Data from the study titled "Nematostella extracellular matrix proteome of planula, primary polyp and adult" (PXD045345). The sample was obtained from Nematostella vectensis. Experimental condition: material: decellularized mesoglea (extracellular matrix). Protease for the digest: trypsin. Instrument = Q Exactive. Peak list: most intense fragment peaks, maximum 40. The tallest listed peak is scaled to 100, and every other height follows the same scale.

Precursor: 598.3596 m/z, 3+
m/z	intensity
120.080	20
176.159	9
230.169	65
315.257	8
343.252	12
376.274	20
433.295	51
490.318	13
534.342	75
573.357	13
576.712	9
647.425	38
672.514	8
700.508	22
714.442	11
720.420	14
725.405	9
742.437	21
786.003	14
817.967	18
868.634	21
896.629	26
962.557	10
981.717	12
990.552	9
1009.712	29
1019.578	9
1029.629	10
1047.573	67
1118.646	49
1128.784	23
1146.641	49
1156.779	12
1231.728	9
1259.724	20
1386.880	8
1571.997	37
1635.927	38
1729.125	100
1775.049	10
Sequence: [+229.1629]-IRNEFTGVLTGK[+229.1629] (confident, 99%)
Error: -2.4 ppm
Share of listed intensity explained: 55%
Backbone bonds with an ion: 8 of 11
Observed mass: 1792.057 Da
Residues whose order the peaks leave open: R2-E4, F5-T6
Marked peaks: 120.080 is imm(F), 230.169 is whole tag, 315.257 is a1, 343.252 is b1, 376.274 is y1, 433.295 is y2, 534.342 is y3, 647.425 is y4, 714.442 is a4, 725.405 is b4-NH3, 742.437 is b4, 962.557 is a6, 990.552 is b6, 1019.578 is a7, 1047.573 is b7, 1118.646 is a8, 1146.641 is b8, 1231.728 is a9, 1259.724 is b9